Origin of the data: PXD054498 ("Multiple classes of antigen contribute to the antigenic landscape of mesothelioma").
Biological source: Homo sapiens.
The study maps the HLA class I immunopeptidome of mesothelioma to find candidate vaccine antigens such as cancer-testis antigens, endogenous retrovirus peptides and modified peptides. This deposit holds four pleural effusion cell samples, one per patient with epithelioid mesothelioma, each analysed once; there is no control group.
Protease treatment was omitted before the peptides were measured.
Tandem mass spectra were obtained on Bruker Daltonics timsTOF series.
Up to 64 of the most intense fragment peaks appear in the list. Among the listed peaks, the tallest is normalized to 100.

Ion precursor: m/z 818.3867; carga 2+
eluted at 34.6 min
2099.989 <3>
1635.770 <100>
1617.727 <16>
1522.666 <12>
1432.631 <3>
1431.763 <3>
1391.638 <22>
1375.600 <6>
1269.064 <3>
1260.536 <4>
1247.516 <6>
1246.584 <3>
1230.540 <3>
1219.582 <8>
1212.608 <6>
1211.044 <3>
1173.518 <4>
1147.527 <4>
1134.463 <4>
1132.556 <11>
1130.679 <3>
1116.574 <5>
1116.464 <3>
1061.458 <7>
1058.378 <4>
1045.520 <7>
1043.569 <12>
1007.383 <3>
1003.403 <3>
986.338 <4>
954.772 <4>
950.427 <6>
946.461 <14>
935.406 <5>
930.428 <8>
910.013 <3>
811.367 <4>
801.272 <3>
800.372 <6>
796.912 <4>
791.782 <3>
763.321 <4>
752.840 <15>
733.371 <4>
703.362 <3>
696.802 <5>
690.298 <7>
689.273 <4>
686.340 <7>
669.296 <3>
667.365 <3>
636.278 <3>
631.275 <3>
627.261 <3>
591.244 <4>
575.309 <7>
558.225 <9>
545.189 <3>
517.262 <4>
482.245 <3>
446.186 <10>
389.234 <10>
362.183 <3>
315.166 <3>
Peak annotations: 315.166 internal-SVQ; 389.234 y3; 558.225 internal-QDQW; 575.309 y4; 591.244 b6; 686.340 y5-NH3; 690.298 b7; 703.362 y5; 752.840 b13²⁺; 800.372 b8-H2O; 946.461 y7; 1045.520 y8; 1061.458 b10; 1132.556 y9; 1219.582 y10; 1230.540 b11-NH3; 1247.516 b11; 1375.600 b12; 1391.638 y12; 1522.666 y13; 1635.770 p
Proposed peptide: IMGDSSVQDQWKEL [firm, 99%]
Chemical formula: C70H110N18O25S
Theoretical neutral mass: 1634.7610 Da
Share of listed intensity explained: 59%
Bond coverage: 11 of 13
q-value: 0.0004
From protein: Tyrosine-protein phosphatase non-receptor type 1 (PTPN1, P18031)
Protein's organism: Homo sapiens
Neutral mass: 1634.759 Da
Residues whose order the peaks leave open: G3-D4, Q8-D9